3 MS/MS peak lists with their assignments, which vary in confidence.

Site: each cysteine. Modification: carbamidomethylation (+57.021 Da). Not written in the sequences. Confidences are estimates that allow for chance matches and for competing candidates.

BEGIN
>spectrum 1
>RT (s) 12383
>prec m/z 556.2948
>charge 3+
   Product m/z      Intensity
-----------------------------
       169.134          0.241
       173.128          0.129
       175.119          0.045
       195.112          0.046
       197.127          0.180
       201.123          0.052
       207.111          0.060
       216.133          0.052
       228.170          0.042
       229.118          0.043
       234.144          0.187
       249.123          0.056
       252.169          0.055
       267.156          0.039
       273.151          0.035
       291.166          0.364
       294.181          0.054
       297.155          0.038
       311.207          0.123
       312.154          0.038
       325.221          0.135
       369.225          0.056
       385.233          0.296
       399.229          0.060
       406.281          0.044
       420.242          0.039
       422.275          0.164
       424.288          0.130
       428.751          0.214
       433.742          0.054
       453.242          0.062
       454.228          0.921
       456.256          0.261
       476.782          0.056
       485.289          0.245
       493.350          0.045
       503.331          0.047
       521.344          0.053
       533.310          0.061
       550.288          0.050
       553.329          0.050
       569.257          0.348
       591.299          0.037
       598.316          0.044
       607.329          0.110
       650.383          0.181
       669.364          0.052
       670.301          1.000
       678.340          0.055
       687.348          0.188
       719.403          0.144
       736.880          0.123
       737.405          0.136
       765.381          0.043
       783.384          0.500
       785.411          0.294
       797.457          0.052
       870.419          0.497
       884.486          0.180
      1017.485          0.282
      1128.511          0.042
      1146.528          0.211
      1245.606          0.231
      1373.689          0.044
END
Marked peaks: 234.144: y2 | 291.166: y3 | 454.228: y4 | 569.257: y5 | 670.301: y6 | 783.384: y7 | 870.419: y8 | 1017.485: y9 | 1146.528: y10 | 1245.606: y11 | 1373.689: y12 | 687.348: y12^2 | 736.880: y13^2 | 785.411: y14^2 | 195.112: b2 | 294.181: b3 | 422.275: b4 | 521.344: b5 | 650.383: b6 | 797.457: b7 | 399.229: b7^2 | 884.486: b8 | 607.329: b11^2 | 216.133: y2-H2O | 273.151: y3-H2O | 765.381: y7-H2O | 1128.511: y10-H2O | 678.340: y12-H2O^2 | 503.331: b5-H2O | 252.169: b5-H2O^2 | 433.742: b8-H2O^2 | 598.316: b11-H2O^2 | 493.350: a5 | 550.288: p-H2O^3 | 169.134: internal-PV-CO | 173.128: internal-SL-CO | 197.127: internal-PV | 201.123: internal-SL | 228.170: internal-VK | 229.118: internal-VE | 325.221: internal-PVK | 424.288: internal-PVKV | 553.329: internal-PVKVE
ID: PPVKVEFSLTDYGSK
Match confidence: firm
Modified residues: none | Formula: C77H119N17O24 | Species: Homo sapiens | Precursor neutral mass: 1665.863 Da | Cleavage: one end was not made by the enzyme

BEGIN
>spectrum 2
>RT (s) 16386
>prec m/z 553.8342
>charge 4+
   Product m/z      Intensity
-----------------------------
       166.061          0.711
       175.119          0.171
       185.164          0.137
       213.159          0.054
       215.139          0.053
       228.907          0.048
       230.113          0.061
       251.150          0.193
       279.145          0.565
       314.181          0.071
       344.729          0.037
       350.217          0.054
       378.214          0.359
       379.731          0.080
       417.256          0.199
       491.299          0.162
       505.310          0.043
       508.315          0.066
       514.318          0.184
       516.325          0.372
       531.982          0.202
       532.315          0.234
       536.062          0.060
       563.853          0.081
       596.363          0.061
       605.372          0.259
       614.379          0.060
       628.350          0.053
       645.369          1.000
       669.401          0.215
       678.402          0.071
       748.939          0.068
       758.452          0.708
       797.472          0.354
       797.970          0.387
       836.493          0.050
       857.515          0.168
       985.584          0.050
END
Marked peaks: 175.119: y1 | 417.256: y3 | 516.325: y4 | 645.369: y5 | 758.452: y6 | 379.731: y6^2 | 857.515: y7 | 985.584: y8 | 748.939: y13^2 | 797.472: y14^2 | 531.982: y14^3 | 166.061: b1 | 279.145: b2 | 378.214: b3 | 491.299: b4 | 514.318: b9^2 | 563.853: b10^2 | 614.379: b11^2 | 678.402: b12^2 | 314.181: y5-H2O^2 | 505.310: b9-H2O^2 | 605.372: b11-H2O^2 | 669.401: b12-H2O^2 | 251.150: a2 | 350.217: a3 | 185.164: internal-IV-CO | 213.159: internal-IV | 215.139: internal-TI | 230.113: internal-TQ | 508.315: internal-PPTIV | 532.315: y14^3 M+1 | 797.970: y14^2 M+1
ID: [+27.9949]-HIVLKPPTIVTQVIEVNKR
Match confidence: good
Modified residues: formylation on the N-terminus | Formula: C101H174N28O27 | Species: Homo sapiens | Precursor neutral mass: 2211.308 Da

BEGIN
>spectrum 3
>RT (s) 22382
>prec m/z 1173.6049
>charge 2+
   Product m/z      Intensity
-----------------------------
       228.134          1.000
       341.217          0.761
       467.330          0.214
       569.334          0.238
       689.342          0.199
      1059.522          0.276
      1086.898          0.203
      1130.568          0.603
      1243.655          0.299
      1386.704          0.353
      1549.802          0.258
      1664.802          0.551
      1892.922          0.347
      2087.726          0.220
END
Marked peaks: 689.342: y6 | 1059.522: y9 | 1130.568: y10 | 1243.655: y11 | 1386.704: y12 | 1549.802: y13 | 1664.802: y14 | 1892.922: y16 | 228.134: b2 | 341.217: b3 | 569.334: b5
ID: LNLLDLDYE[+14.0157]LAEQLDNIAEK
Match confidence: fair
Other contenders: LNLLDLD[+14.0157]YELAEQLDNIAEK - speculative
The fragments leave the site open.
Species: Homo sapiens | Precursor neutral mass: 2345.195 Da

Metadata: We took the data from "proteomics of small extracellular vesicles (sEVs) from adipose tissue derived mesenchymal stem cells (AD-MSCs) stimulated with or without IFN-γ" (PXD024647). Taxonomy: Homo sapiens. The study asks how interferon-gamma pre-conditioning of human adipose tissue-derived mesenchymal stem cells changes the protein cargo of their small extracellular vesicles, which are tested as a therapy for liver cirrhosis. Vesicles from unstimulated and IFN-gamma-stimulated cells were compared by label-free proteomics, one preparation per condition. Sample details: strain: adipose tissue-derived mesenchymal stem cells (passage 4); material: small extracellular vesicles from culture supernatant; treatment: none (control); medium: serum-free advanced DMEM with GlutaMAX; time: 48 h conditioning; extract: ultracentrifugation-enriched small extracellular vesicles, tryptic digest. For digestion, trypsin was used. Source instrument: Q Exactive HF.